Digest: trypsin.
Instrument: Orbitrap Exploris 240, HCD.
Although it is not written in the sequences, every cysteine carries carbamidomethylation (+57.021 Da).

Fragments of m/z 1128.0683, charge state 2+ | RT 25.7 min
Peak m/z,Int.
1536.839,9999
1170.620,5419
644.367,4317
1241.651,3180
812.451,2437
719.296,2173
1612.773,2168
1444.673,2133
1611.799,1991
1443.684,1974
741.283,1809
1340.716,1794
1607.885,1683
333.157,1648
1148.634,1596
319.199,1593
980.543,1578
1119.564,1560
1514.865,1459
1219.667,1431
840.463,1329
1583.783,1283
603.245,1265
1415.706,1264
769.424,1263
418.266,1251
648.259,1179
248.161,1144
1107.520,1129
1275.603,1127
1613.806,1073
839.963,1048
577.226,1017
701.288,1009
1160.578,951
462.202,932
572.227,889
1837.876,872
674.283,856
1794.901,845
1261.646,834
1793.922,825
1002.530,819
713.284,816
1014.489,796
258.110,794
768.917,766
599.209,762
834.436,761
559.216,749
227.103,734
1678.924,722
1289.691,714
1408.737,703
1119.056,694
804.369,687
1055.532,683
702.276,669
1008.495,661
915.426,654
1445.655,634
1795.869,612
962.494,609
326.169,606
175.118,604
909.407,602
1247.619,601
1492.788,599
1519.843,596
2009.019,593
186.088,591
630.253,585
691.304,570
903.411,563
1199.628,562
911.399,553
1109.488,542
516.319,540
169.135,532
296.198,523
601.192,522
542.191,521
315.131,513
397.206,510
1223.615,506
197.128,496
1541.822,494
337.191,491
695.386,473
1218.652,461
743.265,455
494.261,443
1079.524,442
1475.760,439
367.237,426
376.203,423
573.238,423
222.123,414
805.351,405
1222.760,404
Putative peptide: no confident match
Precursor neutral mass: 2254.122 Da